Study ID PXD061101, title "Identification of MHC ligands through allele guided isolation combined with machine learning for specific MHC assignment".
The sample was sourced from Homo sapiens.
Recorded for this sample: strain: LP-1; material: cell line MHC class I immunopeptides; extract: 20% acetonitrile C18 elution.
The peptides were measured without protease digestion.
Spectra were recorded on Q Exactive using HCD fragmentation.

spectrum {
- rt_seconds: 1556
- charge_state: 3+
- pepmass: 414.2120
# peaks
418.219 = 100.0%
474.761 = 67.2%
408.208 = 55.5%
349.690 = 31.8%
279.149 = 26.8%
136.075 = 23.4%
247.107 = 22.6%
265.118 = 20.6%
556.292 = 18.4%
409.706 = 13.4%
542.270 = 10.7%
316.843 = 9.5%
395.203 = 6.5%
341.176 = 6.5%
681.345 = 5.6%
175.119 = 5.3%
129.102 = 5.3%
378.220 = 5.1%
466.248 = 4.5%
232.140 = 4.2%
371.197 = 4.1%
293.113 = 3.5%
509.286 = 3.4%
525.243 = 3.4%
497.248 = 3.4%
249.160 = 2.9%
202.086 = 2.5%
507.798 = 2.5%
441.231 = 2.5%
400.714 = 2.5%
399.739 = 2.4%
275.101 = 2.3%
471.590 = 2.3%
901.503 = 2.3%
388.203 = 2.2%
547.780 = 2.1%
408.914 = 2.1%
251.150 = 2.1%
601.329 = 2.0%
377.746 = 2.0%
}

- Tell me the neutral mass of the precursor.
  The m/z less the proton mass (1.00728), all multiplied by 3, is 1239.614 Da.

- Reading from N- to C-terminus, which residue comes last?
  Arginine, symbol R.

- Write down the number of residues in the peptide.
  It has 9 residues.

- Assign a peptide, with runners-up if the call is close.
  EYLHRFYGR
Estimated confidence: 0.99

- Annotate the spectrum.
  175.119 = y(1); 232.140 = y(2); 395.203 = y(3); 542.270 = y(4); 349.690 = y(5)²⁺; 418.219 = y(6)²⁺; 279.149 = y(6)³⁺; 474.761 = y(7)²⁺; 316.843 = y(7)³⁺; 556.292 = y(8)²⁺; 371.197 = y(8)³⁺; 293.113 = b(2); 409.706 = y(6)-NH3²⁺; 466.248 = y(7)-NH3²⁺; 547.780 = y(8)-NH3²⁺; 275.101 = b(2)-H2O; 525.243 = b(4)-H2O; 681.345 = b(5)-H2O; 341.176 = b(5)-H2O²⁺; 265.118 = a(2); 408.208 = precursor-H2O³⁺; 251.150 = internal-LH; 136.075 = Y immonium